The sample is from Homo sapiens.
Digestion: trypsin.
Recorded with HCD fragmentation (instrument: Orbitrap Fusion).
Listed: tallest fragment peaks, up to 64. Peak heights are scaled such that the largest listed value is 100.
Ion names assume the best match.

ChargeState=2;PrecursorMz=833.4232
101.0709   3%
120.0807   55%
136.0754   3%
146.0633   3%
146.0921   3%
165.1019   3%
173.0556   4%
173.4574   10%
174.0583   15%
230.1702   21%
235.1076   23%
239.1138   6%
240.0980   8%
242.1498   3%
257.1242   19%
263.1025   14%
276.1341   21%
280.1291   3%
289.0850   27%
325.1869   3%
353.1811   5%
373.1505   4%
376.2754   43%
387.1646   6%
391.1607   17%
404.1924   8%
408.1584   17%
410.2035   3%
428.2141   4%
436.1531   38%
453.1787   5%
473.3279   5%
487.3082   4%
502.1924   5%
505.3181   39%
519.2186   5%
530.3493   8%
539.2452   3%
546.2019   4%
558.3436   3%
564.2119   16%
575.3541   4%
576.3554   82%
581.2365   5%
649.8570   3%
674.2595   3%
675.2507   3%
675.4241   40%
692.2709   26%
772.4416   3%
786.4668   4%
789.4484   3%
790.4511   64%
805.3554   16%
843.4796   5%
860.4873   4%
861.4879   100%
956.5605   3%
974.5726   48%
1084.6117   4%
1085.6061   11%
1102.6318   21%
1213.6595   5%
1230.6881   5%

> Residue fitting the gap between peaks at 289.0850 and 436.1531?
Difference 147.0681, in line with phenylalanine (F) (residue mass 147.0684).

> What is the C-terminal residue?
K, that is, lysine.

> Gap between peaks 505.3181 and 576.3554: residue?
Peak-to-peak difference 71.0373; matches alanine (A), residue mass 71.0371.

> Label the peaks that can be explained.
- 101.0709: immonium Q
- 120.0807: immonium F
- 146.0633: a1
- 174.0583: b1
- 230.1702: intact tag
- 235.1076: DF-CO internal
- 242.1498: QL internal
- 257.1242: QQ internal
- 263.1025: DF internal
- 276.1341: FQ internal
- 289.0850: b2
- 376.2754: y1
- 391.1607: DFQ internal
- 404.1924: FQQ internal
- 408.1584: a3
- 428.2141: QLAD internal
- 436.1531: b3
- 487.3082: y2-H2O
- 505.3181: y2
- 519.2186: DFQQ internal
- 546.2019: b4-H2O
- 558.3436: y3-H2O
- 564.2119: b4
- 576.3554: y3
- 674.2595: b5-H2O
- 675.2507: b5-NH3
- 675.4241: y4
- 692.2709: b5
- 772.4416: y5-H2O
- 790.4511: y5
- 805.3554: b6
- 843.4796: y6-H2O
- 861.4879: y6
- 956.5605: y7-H2O
- 974.5726: y7
- 1084.6117: y8-H2O
- 1085.6061: y8-NH3
- 1102.6318: y8
- 1213.6595: y9-NH3
- 1230.6881: y9

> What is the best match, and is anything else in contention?
[Acetyl]-MDFQQLADVAEK[TMT6plex] (confidence 0.99)

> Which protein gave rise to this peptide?
Maturin (MTURN, Q8N3F0), residues 1 to 12.